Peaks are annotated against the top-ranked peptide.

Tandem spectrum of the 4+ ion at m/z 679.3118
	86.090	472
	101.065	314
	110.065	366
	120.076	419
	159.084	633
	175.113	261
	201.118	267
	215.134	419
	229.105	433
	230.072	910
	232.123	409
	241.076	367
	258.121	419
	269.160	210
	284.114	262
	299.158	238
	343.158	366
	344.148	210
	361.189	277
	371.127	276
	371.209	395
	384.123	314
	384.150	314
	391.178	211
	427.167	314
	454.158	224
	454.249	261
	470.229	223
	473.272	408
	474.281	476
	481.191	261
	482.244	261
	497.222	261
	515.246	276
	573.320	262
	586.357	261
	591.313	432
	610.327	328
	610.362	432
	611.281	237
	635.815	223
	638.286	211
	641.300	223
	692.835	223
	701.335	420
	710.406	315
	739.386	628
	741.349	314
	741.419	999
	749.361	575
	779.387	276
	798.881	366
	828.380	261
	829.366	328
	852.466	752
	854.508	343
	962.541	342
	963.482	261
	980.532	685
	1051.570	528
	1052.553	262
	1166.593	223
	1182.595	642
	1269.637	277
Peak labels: 739.386 is y6+, 852.466 is y7+ +L, 980.532 is y8+ +Q, 1051.570 is y9+ +A, 1182.595 is y10+ +M, 1269.637 is y11+ +S, 749.361 is y13++ +NN, 343.158 is b3+ +NDI, 515.246 is b5+ +TA, 701.335 is b6+ +W, 361.189 is y6-H2O++, 963.482 is y8-NH3+
Proposed peptides:
  NDITAWQEC[+57.0215]VNNSMAQLEHQAVR | 90%
Elemental formula: C112H176N36O39S2
Monoisotopic mass: 2713.2337 Da
Error: -5.7 ppm
Matched intensity: 24%
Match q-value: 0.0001
Protein match: Pre-mRNA-splicing factor SPF27 (BCAS2, O75934)
Residues: 98-120
Taxon: Homo sapiens
Neutral mass: 2713.218 Da

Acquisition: Derived from Homo sapiens. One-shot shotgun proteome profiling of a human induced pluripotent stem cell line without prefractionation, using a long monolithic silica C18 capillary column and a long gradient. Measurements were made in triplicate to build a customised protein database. Recorded for this sample: strain: 201B7 induced pluripotent stem cell line (passage 32); material: cell lysate tryptic digest. Enzyme used for proteolysis: trypsin. Instrument for these spectra: TripleTOF 5600.